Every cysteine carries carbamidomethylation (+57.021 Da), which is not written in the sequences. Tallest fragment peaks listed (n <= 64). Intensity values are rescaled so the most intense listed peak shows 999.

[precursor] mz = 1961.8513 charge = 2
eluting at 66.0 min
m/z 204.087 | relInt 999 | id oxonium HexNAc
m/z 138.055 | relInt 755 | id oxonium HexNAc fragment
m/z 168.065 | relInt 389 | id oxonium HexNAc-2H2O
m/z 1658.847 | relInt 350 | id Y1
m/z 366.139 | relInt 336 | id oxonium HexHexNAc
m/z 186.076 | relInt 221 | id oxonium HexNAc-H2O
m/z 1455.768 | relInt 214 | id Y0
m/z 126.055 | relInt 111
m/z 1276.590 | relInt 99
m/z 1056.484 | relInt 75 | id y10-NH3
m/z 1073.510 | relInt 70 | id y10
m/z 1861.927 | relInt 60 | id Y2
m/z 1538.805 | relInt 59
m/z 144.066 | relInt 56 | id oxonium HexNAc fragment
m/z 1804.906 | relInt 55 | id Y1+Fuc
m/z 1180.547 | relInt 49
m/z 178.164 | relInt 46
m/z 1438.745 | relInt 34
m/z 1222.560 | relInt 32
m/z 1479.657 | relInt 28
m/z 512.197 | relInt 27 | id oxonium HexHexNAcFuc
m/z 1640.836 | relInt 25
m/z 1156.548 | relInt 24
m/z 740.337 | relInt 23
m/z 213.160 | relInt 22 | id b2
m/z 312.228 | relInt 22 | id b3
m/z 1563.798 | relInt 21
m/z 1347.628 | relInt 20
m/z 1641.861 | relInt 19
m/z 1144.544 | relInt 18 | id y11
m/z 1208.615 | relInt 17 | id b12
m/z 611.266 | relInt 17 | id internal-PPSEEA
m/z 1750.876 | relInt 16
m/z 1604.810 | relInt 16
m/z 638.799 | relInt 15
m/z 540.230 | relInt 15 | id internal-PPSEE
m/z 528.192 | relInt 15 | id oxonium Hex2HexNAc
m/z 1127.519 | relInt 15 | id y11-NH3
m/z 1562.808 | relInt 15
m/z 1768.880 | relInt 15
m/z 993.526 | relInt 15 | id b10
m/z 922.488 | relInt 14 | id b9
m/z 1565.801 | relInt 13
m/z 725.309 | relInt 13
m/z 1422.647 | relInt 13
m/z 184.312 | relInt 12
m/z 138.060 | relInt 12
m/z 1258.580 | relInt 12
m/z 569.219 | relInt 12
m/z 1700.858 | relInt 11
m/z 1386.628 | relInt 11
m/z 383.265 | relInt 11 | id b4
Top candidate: VLVAPPSEEANTTK, glycosylated (about 2467 Da of glycan, composition uncertain) [probable]
Neutral mass: 3921.688 Da

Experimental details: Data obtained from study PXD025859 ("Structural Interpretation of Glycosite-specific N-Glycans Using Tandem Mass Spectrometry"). Conditions of this sample: organism: Mus musculus; material: brain; treatment: untreated; extract: C18 desalting, MAX then HILIC glycopeptide enrichment. Digest: trypsin. MS2 spectra: HCD, acquired on Orbitrap Fusion Lumos.